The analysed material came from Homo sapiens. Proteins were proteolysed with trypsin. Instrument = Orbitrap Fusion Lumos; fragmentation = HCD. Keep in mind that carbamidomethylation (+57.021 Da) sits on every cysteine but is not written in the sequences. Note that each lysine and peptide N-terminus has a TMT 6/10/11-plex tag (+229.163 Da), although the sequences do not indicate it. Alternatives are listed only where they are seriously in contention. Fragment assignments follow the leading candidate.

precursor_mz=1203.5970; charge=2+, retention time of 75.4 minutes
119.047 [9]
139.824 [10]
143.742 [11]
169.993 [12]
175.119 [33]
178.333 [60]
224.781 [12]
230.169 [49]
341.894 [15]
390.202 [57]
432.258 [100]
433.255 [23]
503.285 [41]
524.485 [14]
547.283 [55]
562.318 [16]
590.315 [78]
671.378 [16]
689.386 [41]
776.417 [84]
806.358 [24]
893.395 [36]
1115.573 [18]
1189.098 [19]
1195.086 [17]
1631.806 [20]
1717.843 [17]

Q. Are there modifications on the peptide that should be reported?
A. None to report.

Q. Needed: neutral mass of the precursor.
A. The m/z less the proton mass (1.00728), all multiplied by 2, is 2405.179 Da.

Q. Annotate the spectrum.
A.
175.119  y1 +R
432.258  y4 +GSL
547.283  y5 +D
806.358  y8 +GSD
893.395  y9 +S
390.202  b1 +C
503.285  b2 +L
590.315  b3 +S
689.386  b4 +V
776.417  b5 +S
1115.573  b9
671.378  b4-H2O
562.318  a3
1195.086  p-NH3++
230.169  intact tag

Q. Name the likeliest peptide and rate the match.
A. CLSVSPGGQWLVSGSDDGSLR
Confidence: 99%

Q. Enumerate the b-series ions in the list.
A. b1, b2, b3, b4, b5 and b9.